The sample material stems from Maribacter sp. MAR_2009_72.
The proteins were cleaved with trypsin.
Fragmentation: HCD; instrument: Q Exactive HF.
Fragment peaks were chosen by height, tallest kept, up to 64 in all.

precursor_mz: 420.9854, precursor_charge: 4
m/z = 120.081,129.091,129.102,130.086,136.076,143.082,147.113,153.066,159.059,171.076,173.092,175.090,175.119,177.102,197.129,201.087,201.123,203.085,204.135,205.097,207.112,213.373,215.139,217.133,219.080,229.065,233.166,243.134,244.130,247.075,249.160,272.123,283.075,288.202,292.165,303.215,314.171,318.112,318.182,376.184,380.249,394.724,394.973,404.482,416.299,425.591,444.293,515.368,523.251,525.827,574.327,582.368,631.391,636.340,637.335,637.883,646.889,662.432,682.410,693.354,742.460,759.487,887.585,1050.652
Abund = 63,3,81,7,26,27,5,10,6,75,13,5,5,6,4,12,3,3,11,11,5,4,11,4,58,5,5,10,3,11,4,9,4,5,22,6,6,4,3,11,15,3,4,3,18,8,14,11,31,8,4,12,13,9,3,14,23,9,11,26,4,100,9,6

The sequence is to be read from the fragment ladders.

With a charge of 4+, the precursor at m/z 420.9854 amounts to 1679.912 Da as a neutral molecule.

y series | from C-terminus | start H2O + H+ (19.018):
y1 147.113: +128.095 = K
y2 303.215: +156.102 = R
y3 416.299: +113.084 = L/I
y4 515.368: +99.069 = V
y5 662.432: +147.064 = F
y6 759.487: +97.055 = P
y7 887.585: +128.098 = K
y8 1050.652: +163.067 = Y
MH+ exceeds the last y ion by 630.27, corresponding to residues not identified by this step

Take a proton (1.007) as the start and read the b series from the N-terminus:
b2 247.075: +246.068 = a gap that may be D + M (this step gives no order)
b3 318.112: +71.037 = A

Across the two ladders, b 318.112 to the complement of y 1050.652: 313.16 = residues not identified by this step

Combined: [246.068 Da]A[313.16 Da]YKPFVLRK. These steps give only the mass of each gap. I and L are not distinguished.

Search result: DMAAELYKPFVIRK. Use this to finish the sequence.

The gap of 246.068 is DM, calculated 246.067.
The gap of 313.16 is AEL, calculated 313.164.
Its calculated mass is 1679.907 Da, and the precursor gives 1679.912.

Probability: 99%
Annotated peaks: {"y6": 759.487, "y1-H2O": 129.102, "immonium F": 120.081, "a2": 219.080, "internal AA": 143.082, "immonium Y": 136.076, "y10++": 646.889, "internal YK": 292.165, "y3": 416.299, "y6++": 380.249, "y7++": 444.293, "y10-H2O++": 637.883, "internal AE-CO": 173.092, "y9++": 582.368, "internal AE": 201.087, "y11++": 682.410, "y4": 515.368, "b2": 247.075, "internal EL-CO": 215.139, "internal EL": 243.134, "internal AAE": 272.123, "y5": 662.432, "y7": 887.585, "y8++": 525.827, "y1-NH3": 130.086, "internal AEL": 314.171, "y2": 303.215, "y8": 1050.652, "y1": 147.113, "internal MA-CO": 175.090, "b2-H2O": 229.065, "b3": 318.112, "y6-NH3": 742.460, "internal MA": 203.085}